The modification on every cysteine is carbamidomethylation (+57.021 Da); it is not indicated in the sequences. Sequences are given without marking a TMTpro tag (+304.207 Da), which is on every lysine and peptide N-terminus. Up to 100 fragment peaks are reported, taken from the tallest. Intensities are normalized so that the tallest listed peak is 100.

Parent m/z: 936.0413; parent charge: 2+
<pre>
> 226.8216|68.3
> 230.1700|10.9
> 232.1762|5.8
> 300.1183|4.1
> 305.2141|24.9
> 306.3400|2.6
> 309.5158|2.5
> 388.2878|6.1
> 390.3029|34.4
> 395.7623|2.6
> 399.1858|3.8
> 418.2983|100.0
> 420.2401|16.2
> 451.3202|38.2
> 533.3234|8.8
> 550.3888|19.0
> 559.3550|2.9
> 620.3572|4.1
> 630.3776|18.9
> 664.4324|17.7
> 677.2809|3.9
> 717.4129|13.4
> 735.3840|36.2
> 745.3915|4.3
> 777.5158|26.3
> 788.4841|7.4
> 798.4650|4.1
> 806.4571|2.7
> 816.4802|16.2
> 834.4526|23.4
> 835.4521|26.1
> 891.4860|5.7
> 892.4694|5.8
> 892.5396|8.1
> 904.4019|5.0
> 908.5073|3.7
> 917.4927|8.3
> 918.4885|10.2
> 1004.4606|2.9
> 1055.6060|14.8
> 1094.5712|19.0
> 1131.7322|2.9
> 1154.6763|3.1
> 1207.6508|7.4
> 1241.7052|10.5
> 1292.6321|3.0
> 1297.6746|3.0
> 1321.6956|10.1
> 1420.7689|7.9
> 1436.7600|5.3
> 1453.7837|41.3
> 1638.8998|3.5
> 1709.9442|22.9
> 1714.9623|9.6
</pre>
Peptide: LPDSVYDLNVK 99%
Error: -0.9 ppm
Share of listed intensity explained: 60%
Bond coverage: 9 of 10
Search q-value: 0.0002
Source protein: PtrB protein (ptrB, Q6MII2)
Position in protein: 401-411
Species: Bdellovibrio bacteriovorus
Residues the ladder does not order: P2-D3
What each peak is: 300.1183 int(PDS); 305.2141 intact tag; 390.3029 a1; 399.1858 int(PDSV); 418.2983 b1; 451.3202 y1; 550.3888 y2; 630.3776 b3; 664.4324 y3; 677.2809 int(PDSVYD); 717.4129 b4; 777.5158 y4; 788.4841 a5; 798.4650 b5-H2O; 816.4802 b5; 892.5396 y5; 1055.6060 y6; 1094.5712 b7; 1154.6763 y7; 1207.6508 b8; 1241.7052 y8; 1321.6956 b9; 1420.7689 b10; 1436.7600 y10-NH3; 1453.7837 y10

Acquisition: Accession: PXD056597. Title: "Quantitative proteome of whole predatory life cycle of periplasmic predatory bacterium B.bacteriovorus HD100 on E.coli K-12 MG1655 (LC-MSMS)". Material from Bdellovibrio bacteriovorus HD100 was analysed. Sample details: strain: HD100 and K-12 MG1655; material: cell pellet; genotype: wild type; medium: Ca/HEPES buffer. Protein cleavage by trypsin. These spectra were measured on Orbitrap Fusion Lumos.